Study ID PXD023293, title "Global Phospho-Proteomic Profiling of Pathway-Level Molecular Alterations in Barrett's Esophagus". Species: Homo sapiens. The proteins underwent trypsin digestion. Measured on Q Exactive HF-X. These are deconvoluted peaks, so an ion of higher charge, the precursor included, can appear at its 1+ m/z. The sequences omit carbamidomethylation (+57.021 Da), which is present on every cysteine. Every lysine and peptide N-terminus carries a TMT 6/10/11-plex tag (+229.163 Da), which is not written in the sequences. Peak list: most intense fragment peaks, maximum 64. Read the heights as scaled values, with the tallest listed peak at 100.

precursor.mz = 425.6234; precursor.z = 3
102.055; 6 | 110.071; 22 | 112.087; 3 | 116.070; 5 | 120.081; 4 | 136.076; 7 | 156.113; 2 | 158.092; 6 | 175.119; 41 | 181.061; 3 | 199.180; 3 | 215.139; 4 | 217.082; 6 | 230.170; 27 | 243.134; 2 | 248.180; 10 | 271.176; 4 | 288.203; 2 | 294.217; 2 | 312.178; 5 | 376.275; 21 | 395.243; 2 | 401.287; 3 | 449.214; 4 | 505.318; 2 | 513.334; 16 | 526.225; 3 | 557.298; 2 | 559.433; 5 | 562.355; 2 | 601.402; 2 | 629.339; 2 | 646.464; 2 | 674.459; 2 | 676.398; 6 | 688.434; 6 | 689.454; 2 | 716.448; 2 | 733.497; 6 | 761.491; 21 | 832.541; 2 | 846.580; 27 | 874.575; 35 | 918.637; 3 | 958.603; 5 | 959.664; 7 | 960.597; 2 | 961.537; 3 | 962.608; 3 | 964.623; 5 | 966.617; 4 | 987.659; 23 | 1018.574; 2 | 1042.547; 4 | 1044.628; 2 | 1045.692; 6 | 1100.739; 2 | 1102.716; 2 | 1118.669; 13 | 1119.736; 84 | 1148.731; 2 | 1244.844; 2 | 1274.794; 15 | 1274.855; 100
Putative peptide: KSSIIIR - 50%; else KSSLLLR - 50%
Measured neutral mass: 1273.848 Da
Explained peaks (best match): imm. R-NH3 112.087, y1-NH3 158.092, y1 175.119, whole tag 230.170, y2-NH3 271.176, y2 288.203, b1++ 294.217, y3 401.287, a1 559.433, y5 601.402, a2 646.464, b2 674.459, y6 688.434, a3 733.497, b3 761.491, a4 846.580, b4 874.575, a5 959.664, b5 987.659, b6 1100.739, precursor 1274.855